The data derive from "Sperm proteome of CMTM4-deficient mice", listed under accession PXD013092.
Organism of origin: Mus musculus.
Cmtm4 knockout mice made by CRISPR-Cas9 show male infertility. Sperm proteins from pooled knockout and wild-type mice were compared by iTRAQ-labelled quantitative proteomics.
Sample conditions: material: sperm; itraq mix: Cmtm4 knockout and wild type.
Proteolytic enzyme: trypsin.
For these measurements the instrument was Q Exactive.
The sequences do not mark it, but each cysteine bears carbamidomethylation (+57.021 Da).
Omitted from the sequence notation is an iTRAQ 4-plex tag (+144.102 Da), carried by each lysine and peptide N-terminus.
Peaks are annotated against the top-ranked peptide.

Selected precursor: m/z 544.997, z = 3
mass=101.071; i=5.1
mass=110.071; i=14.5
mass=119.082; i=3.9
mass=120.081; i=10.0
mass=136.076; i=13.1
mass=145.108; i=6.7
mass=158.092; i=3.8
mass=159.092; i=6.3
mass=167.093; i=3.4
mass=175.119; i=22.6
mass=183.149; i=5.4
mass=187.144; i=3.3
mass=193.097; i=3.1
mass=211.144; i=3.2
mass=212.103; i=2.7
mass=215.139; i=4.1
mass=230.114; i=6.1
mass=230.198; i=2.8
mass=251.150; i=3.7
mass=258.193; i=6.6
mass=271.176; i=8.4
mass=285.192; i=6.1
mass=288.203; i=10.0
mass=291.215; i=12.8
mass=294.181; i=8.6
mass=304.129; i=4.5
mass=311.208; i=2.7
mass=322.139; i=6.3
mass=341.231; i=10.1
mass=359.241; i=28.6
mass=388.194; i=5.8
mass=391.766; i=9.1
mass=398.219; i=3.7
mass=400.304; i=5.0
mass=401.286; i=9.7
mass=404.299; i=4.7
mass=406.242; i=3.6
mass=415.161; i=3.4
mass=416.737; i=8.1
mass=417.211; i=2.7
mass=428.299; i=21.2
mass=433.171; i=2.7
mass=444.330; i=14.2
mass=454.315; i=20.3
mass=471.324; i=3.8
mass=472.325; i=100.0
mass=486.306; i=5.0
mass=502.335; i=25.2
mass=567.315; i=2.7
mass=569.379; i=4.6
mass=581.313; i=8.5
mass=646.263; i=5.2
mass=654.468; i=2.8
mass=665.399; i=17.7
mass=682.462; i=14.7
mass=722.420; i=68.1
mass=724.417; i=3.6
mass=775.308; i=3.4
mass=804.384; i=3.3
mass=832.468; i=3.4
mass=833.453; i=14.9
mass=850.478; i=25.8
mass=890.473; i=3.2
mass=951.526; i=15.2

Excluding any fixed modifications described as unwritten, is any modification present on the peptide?
None to report.

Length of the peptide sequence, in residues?
13 residues in total.

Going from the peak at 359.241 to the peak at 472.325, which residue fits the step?
Between the peaks lies a gap of 113.084, matching leucine or isoleucine (L/I), for which the residue mass is 113.084.

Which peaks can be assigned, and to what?
imm. Q = 101.071, imm. Y = 136.076, cleaved tag = 145.108, y1-NH3 = 158.092, y1 = 175.119, int. IP-CO = 183.149, int. TI-CO = 187.144, int. IP = 211.144, int. TQ-H2O = 212.103, int. TI = 215.139, int. TQ = 230.114, a1 = 230.198, b1 = 258.193, y2-NH3 = 271.176, y2 = 288.203, int. GYT-H2O = 304.129, int. GYT = 322.139, b2-H2O = 341.231, b2 = 359.241, y3 = 401.286, y7-H2O++ = 416.737, a3 = 444.330, b3-H2O = 454.315, b3 = 472.325, y4 = 502.335, b4 = 569.379, a5 = 654.468, y5 = 665.399, b5 = 682.462, y6 = 722.420, y7-H2O = 832.468, y7-NH3 = 833.453, y7 = 850.478, y8 = 951.526

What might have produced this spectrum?
ITIPLTQGYTILR
Probability: 99%

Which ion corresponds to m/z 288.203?
Peak m/z 288.203 -> y2: the last 2 residues (LR), charge 1+.

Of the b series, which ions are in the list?
b1, b2, b3, b4 and b5.

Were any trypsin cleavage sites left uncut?
No.